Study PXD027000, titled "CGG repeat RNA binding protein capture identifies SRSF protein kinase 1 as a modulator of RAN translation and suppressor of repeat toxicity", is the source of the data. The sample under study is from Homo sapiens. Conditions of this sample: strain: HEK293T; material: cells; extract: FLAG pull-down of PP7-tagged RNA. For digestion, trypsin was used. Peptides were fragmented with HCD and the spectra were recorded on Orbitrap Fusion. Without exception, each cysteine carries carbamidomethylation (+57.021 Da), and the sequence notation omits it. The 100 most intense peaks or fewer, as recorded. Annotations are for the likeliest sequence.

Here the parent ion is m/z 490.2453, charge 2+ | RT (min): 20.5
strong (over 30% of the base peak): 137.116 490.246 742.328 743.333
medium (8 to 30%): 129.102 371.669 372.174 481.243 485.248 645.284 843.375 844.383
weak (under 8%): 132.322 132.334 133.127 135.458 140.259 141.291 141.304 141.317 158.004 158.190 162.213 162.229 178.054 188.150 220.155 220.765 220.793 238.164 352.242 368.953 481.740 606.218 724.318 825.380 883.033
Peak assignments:
485.248 → y5
645.284 → y6
742.328 → y7
371.669 → y7(2+)
843.375 → y8
238.164 → b2
825.380 → b8
137.116 → y1-H2O
724.318 → y7-H2O
220.155 → b2-H2O
481.243 → parent-H2O(2+)
490.246 → parent(2+)
372.174 → y7(2+) M+1
481.740 → parent-H2O(2+) M+1
743.333 → y7 M+1
844.383 → y8 M+1
Top hit: K(+8)TPCGEGSK(+8) (confidence 99%)
Modified residues: a heavy SILAC label on K1 and a heavy SILAC label on K9 | Chemical formula: C26[13C]12H66N8[15N]4O15S | Monoisotopic mass: 978.4775 Da | Mass error: -1.5 ppm | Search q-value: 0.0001 | Source protein: Small ribosomal subunit protein uS10 (RPS20, P60866) | Organism: Homo sapiens | Observed mass: 978.476 Da | Stretches of unproven order: G5-S8